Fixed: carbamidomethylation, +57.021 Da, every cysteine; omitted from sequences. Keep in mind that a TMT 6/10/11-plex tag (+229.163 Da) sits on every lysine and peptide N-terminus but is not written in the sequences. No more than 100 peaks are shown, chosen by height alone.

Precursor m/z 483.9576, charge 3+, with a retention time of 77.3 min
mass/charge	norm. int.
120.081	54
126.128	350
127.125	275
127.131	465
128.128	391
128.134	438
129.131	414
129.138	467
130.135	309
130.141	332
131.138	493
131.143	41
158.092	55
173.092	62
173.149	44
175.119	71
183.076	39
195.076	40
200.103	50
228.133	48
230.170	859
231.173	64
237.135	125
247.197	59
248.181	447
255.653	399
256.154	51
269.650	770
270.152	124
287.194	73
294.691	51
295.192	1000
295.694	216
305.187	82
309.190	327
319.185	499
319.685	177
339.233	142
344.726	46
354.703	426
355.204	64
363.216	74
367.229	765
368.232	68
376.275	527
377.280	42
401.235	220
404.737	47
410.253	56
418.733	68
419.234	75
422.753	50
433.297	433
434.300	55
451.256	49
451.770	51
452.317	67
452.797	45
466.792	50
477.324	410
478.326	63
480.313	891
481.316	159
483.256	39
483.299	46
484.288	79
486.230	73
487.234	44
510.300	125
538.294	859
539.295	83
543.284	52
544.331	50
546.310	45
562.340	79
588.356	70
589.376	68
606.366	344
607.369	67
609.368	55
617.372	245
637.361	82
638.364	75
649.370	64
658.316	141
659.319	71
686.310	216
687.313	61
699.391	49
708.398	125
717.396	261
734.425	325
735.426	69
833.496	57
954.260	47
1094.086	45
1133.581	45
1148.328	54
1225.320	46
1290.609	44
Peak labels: 376.275 = y1; 477.324 = y2; 606.366 = y3; 734.425 = y4; 833.496 = y5; 367.229 = b1; 480.313 = b2; 617.372 = b3; 309.190 = b3²⁺; 422.753 = b5²⁺; 588.356 = y3-H2O; 717.396 = y4-NH3; 339.233 = a1; 452.317 = a2; 589.376 = a3; 230.170 = cleaved tag; 126.128 = reporter ion; 127.125 = reporter ion; 127.131 = reporter ion; 128.128 = reporter ion; 128.134 = reporter ion; 129.131 = reporter ion; 129.138 = reporter ion; 130.135 = reporter ion; 130.141 = reporter ion; 131.138 = reporter ion; 131.143 = reporter ion; 231.173 = cleaved tag iso1; 368.232 = b1 iso1; 377.280 = y1 iso1; 478.326 = y2 iso1; 481.316 = b2 iso1; 607.369 = y3 iso1; 735.426 = y4 iso1
Top hit: HLHVQETK, confident
Modified residues: only the fixed ones
Calculated monoisotopic mass: 1448.8505 Da
Intensity explained: 52%
Backbone bonds with an ion: 7 of 7
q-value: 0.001
Species: Homo sapiens
Order not fixed by the main ion series: none

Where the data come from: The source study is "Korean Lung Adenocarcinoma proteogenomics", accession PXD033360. Organism(s): Homo sapiens. Conditions of this sample: material: lung tissue; clinical group: never-smoker lung adenocarcinoma without EGFR or ALK alteration; extract: tryptic peptides, high-pH reversed-phase fraction, global proteome; fraction: 19. Digestion enzyme: trypsin. Instrument = Q Exactive; fragmentation = HCD.